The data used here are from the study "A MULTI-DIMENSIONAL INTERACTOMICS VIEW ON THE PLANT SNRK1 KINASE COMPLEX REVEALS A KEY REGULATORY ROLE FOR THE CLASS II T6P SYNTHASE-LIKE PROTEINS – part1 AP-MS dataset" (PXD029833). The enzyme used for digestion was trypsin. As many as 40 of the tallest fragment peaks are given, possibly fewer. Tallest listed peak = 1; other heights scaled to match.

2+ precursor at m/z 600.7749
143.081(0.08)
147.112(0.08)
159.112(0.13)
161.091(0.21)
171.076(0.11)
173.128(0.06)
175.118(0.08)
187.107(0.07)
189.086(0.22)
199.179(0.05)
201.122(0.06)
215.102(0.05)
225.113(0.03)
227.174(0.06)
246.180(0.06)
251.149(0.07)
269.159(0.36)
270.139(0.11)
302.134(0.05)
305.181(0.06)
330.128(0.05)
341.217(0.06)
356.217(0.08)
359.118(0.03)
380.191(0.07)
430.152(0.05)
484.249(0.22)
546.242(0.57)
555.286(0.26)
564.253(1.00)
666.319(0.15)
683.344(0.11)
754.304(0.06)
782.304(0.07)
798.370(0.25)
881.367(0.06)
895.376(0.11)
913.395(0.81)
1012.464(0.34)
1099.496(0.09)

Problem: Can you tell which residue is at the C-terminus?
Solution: Leucine or isoleucine (L/I).

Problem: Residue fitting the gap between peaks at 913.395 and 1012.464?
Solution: A gap of 99.069 fits valine (V), residue mass 99.068.

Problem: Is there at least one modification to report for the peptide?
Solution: No.

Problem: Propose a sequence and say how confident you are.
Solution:
1) TSVDDQASQHL | confident, 99%

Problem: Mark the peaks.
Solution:
159.112  int(SV-CO)
161.091  a2
171.076  b2-H2O
187.107  int(SV)
189.086  b2
215.102  int(VD)
251.149  y2-H2O
269.159  y2
302.134  int(SVD)
330.128  int(VDD)
359.118  int(DDQ)
380.191  y3-NH3
430.152  int(DDQA)
484.249  y4
555.286  y5
666.319  y6-NH3
683.344  y6
798.370  y7
913.395  y8
1012.464  y9
1099.496  y10

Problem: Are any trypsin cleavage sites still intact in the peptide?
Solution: No, none.

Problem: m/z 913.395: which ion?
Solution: m/z 913.395, ion y8, the last 8 residues (DDQASQHL), charge 1+.